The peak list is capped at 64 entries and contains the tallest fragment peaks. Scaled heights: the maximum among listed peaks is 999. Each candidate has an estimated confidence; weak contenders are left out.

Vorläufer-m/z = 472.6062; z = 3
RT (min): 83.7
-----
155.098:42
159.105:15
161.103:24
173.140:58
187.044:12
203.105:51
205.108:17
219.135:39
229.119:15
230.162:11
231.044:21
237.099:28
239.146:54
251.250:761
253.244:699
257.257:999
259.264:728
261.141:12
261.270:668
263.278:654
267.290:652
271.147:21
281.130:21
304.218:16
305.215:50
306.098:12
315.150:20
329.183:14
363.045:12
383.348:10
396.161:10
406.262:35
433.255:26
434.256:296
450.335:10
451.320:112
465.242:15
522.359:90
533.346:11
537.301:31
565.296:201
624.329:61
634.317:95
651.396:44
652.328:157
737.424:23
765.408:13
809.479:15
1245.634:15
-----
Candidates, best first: {"[TMTpro]-EMSLEAK[TMTpro]": "very strong, 98%"}
Modified residues: a TMTpro tag on the N-terminus and a TMTpro tag on K7; Formula: C49[13C]14H108N10[15N]4O19S; Theoretical neutral mass: 1414.7987 Da; Neutral mass: 1414.797 Da
Marked peaks:
y1: 451.320
y2: 522.359
y3: 651.396
b1: 434.256
b2: 565.296
b3: 652.328
b4: 765.408
b3-18: 634.317
a1: 406.262
a2: 537.301
a3: 624.329
cleaved tag: 305.215

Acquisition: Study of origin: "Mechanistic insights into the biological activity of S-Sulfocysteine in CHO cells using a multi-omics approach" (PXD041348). The sample originates from Cricetulus griseus. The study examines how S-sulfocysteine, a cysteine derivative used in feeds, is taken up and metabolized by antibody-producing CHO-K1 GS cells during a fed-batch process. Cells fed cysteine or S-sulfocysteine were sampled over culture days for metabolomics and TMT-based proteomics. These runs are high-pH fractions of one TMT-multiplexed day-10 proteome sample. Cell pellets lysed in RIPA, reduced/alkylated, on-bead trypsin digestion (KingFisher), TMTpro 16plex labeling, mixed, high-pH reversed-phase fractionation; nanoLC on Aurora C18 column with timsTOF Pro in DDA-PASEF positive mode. Proteolysis: trypsin. Instrument = timsTOF Pro.